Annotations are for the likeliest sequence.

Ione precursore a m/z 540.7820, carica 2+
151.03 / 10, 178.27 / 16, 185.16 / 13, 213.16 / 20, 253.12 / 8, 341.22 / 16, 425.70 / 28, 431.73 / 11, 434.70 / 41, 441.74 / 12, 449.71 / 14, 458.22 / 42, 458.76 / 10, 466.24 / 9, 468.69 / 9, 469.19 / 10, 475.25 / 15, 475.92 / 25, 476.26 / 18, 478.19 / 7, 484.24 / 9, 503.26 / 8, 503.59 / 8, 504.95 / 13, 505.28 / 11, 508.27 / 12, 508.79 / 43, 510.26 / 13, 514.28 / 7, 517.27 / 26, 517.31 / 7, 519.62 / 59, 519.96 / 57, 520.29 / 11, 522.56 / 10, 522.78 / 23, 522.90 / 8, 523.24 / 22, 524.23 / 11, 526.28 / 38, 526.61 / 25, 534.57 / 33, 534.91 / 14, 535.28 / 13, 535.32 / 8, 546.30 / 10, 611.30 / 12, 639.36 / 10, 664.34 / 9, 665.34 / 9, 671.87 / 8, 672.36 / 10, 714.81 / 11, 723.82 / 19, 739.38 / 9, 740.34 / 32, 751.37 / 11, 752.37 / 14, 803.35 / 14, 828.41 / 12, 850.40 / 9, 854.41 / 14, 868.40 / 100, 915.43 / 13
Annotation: {"a_2": 185.16, "b_2": 213.16, "b_3": 341.22, "y_7-H2O 2+": 425.70, "y_7 2+": 434.70, "y_8 2+": 484.24, "y_4": 510.26, "y_5": 611.30, "y_6": 740.34, "y_7-H2O": 850.40, "y_7": 868.40}
Candidates: {"IVQETSFEK": "firm, 99%"}
Modifications: none
Theoretical neutral mass: 1079.5499 Da
Mass error: -0.4 ppm
Matched intensity: 26%
Bonds covered: 5 of 8
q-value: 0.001
Taxon: Homo sapiens
Precursor neutral mass: 1079.549 Da
Order taken from the database: S6-K9

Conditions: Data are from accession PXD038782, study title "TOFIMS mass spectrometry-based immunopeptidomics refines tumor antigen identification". The sample was sourced from Homo sapiens. Sample details: extract: HLA ligand immunoaffinity purification; method: Orbitrap Fusion Lumos DDA. Protease digestion: not performed. Ions fragmented via CID.